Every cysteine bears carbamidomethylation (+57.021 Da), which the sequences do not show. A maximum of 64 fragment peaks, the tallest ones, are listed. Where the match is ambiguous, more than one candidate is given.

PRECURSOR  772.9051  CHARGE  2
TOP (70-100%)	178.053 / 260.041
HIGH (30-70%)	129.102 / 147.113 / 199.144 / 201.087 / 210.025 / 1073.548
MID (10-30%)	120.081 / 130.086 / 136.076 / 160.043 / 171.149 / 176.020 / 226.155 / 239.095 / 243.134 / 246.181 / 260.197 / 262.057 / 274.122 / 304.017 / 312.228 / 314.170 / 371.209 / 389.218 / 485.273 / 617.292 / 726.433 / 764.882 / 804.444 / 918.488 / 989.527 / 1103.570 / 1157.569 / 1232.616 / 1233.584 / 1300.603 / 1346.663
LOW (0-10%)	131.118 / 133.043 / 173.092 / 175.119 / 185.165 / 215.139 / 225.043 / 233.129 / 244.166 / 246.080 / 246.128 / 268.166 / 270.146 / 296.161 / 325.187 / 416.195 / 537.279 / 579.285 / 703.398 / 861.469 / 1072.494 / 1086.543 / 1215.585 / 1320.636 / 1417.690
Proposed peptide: VVICPDASLEDAKK (0.90)
Chemical formula: C66H113N17O23S; Monoisotopic mass: 1543.7916 Da; Precursor mass error: +2.6 ppm; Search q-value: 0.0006; Protein: Parkinson disease protein 7 (PARK7, Q99497); Protein positions: 50-63; Specificity: one end was not made by the enzyme; Order not fixed by the main ion series: P5-D6, A7-S8, L9-K13
Annotated peaks: y_1 147.113; y_6 703.398; y_8 861.469; y_10 1073.548; y_10(2+) 537.279; y_11 1233.584; y_11(2+) 617.292; y_12 1346.663; b_2 199.144; b_3 312.228; y_1-18 129.102; y_1-17 130.086; a_2 171.149; immonium C(cam) 133.043

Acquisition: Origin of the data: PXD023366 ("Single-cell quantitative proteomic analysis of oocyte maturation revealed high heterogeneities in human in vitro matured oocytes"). Organism: Homo sapiens. Sample details: material: oocyte (single cell); time: germinal vesicle stage; treatment: none (immature). Digestion protease: trypsin. MS2 spectra: HCD, acquired on Q Exactive HF.